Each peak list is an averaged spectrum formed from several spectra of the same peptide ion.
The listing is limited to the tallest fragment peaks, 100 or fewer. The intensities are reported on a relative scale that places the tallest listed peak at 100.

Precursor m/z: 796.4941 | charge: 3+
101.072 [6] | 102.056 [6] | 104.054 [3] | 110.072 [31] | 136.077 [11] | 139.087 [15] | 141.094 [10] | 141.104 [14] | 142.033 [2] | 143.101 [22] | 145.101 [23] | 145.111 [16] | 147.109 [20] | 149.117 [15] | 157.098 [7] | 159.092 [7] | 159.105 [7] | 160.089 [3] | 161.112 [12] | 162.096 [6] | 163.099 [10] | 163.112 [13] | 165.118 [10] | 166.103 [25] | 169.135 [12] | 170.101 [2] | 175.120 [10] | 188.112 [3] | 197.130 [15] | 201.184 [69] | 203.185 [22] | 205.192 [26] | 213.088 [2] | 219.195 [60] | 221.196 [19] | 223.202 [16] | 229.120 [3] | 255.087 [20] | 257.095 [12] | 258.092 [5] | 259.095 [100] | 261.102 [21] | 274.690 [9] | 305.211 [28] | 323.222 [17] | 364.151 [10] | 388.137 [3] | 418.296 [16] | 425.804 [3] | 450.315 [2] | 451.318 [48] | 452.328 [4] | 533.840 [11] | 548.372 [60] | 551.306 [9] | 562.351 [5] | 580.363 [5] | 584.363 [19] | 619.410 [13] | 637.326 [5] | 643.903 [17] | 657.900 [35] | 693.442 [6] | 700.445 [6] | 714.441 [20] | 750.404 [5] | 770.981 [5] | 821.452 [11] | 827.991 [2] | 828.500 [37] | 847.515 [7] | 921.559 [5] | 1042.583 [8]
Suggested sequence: (+304.21)-LK(+304.21)SETFILDLAPK(+304.21), 99%
Modifications: an iTRAQ 8-plex tag on the N-terminus, an iTRAQ 8-plex tag on K2 and an iTRAQ 8-plex tag on K13 | Monoisotopic mass: 2386.4604 Da | Bonds covered: 11 of 12 | Protein: Uncharacterized ABC transporter ATP-binding protein YadG (yadG, P36879) | Species: Escherichia coli
What each peak is: y1 (451.318) | y2 (548.372) | y2²⁺ (274.690) | y3 (619.410) | y5 (847.515) | b1 (418.296) | b2²⁺ (425.804) | b4²⁺ (533.840) | b5²⁺ (584.363) | b6²⁺ (657.900) | b7²⁺ (714.441) | b8²⁺ (770.981) | b9²⁺ (828.500) | immonium E (102.056) | tag ion (305.211) | y1 M+1 (452.328)

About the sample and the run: Material from Escherichia coli was analysed. MS/MS fragmentation: HCD.